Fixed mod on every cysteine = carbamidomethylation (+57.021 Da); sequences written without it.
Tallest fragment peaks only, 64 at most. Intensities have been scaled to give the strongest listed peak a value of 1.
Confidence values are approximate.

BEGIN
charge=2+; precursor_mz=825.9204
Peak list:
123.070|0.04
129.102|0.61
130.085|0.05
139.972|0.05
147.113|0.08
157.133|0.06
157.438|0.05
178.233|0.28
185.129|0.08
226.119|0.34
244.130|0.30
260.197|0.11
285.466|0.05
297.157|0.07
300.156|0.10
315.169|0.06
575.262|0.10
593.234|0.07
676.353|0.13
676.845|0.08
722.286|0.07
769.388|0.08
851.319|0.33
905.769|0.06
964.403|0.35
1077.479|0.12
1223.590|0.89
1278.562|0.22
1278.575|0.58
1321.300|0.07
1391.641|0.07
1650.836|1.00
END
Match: IADKPDNHEEEILK, 0.99
Mods: none
Monoisotopic mass: 1649.8261 Da
Precursor error: +0.1 ppm
Bonds covered: 8 of 13
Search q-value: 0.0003
Measured neutral mass: 1649.826 Da
Stretches of unproven order: P5-E10
Ion assignments:
m/z 129.102: y1-H2O
m/z 130.085: y1-NH3
m/z 147.113: y1
m/z 157.133: a2
m/z 185.129: b2
m/z 260.197: y2
m/z 300.156: b3
m/z 315.169: int ADK
m/z 575.262: b10++
m/z 593.234: int PDNHE
m/z 676.353: y11++
m/z 769.388: y13++
m/z 1223.590: y10
m/z 1278.562: b11
m/z 1391.641: b12
m/z 1650.836: parent

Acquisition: Organisms in this study: Spodoptera frugiperda and Trichoplusia ni. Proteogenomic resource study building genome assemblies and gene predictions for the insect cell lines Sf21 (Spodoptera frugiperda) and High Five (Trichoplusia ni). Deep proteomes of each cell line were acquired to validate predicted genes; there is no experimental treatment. Recorded for this sample: strain: High Five; material: cells; extract: tryptic peptides, high pH reversed-phase prefractionated; method: MaxQuant Andromeda peak list, HCD FTMS. Digestion enzyme: trypsin. Fragments with a clear isotope pattern were recalculated as singly charged ions.